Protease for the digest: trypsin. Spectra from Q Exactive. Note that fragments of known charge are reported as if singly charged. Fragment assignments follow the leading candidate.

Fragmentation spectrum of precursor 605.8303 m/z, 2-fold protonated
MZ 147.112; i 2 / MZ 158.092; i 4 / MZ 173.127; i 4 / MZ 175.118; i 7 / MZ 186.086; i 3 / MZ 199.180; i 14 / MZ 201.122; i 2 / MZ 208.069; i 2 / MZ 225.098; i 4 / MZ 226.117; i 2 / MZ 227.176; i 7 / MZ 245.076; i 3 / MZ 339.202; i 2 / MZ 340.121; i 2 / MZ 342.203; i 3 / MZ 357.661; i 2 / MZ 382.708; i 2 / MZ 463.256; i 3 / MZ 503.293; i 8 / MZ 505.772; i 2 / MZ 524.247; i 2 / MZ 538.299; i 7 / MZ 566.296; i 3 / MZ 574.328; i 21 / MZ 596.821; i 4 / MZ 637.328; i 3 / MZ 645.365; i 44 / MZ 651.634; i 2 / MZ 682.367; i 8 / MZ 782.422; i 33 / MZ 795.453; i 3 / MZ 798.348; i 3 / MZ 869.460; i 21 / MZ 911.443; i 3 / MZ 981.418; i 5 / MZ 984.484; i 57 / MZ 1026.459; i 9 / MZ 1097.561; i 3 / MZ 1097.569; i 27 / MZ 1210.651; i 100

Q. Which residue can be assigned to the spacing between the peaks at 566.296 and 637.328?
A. Observed 71.032, residue mass 71.037, matched to alanine (A).

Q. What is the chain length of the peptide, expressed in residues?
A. It has 11 residues.

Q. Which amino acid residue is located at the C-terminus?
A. Arginine (R).

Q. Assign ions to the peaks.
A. 175.118: y1 +R; 503.293: y4 +TLN; 574.328: y5 +A; 645.365: y6 +A; 782.422: y7 +H; 869.460: y8 +S; 984.484: y9 +D; 1097.569: y10 +L; 227.176: b2 +IL; 342.203: b3 +D; 566.296: b5 +SH; 637.328: b6 +A; 158.092: y1-NH3; 382.708: y7-H2O²⁺; 199.180: a2; 538.299: a5; 596.821: precursor-H2O²⁺; 1210.651: precursor; 225.098: int. SH

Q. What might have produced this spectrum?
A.
  ILDSHAATLNR - almost certain, 99%

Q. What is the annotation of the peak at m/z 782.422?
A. For m/z 782.422, the assignment is y7: the last 7 residues (HAATLNR), charge 1+.